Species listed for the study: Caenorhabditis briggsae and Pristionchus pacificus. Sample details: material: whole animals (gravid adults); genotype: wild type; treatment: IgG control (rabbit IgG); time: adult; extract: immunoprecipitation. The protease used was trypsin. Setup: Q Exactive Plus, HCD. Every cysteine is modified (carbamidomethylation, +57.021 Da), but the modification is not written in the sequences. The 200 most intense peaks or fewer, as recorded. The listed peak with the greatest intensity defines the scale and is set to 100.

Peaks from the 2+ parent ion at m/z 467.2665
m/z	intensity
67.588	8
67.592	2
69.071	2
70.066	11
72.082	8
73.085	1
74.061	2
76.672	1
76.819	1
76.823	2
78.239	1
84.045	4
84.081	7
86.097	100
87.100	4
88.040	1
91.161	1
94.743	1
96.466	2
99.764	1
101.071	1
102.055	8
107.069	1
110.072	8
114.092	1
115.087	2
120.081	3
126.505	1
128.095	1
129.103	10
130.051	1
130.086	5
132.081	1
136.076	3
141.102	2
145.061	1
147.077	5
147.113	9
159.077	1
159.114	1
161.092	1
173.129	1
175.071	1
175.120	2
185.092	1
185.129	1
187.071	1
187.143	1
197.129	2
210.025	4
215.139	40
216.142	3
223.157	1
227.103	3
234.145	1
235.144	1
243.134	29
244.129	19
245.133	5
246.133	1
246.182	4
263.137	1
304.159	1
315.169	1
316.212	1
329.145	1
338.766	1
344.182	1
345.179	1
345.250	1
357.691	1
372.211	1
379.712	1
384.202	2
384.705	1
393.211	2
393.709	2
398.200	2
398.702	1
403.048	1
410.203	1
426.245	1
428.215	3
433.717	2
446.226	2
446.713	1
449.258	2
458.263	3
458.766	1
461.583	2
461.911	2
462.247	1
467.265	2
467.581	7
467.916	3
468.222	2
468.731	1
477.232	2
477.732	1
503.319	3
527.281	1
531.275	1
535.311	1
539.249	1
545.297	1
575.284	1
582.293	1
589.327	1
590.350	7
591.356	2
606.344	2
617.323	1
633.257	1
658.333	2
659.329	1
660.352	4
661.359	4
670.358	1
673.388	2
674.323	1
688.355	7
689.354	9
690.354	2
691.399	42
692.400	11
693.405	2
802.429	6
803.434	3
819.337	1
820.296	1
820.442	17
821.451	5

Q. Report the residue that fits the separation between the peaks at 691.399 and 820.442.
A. gap=129.043; residue=glutamate (E); residue mass=129.043

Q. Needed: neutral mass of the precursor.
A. Result 932.518 Da; calc: (m/z − 1.00728) × 2.

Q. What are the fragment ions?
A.
147.113,y1 +K
246.182,y2 +V
345.250,y3 +V
503.319,y5 +GT
590.350,y6 +S
691.399,y7 +T
820.442,y8 +E
243.134,b2 +IE
344.182,b3 +T
688.355,b7
129.103,y1-H2O
130.086,y1-NH3
673.388,y7-H2O
802.429,y8-H2O
215.139,a2
660.352,a7
458.263,parent-H2O(2+)
467.265,parent(2+)
145.061,int. SG
159.077,int. GT
345.179,int. SGTV
72.082,imm(V)
74.061,imm(T)
84.045,imm(E-H2O)
84.081,imm(K-NH3)
86.097,imm(L/I)
102.055,imm(E)
73.085,imm(V) iso1
87.100,imm(L/I) iso1
216.142,a2 iso1
458.766,parent-H2O(2+) iso1
591.356,y6 iso1
661.359,a7 iso1
692.400,y7 iso1
693.405,y7 iso2
803.434,y8-H2O iso1
821.451,y8 iso1

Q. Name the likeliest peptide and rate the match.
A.
- IETSGTVVK - firm

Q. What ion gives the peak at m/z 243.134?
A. m/z 243.134 is identified as b2, representing the first 2 residues (IE), charge 1+.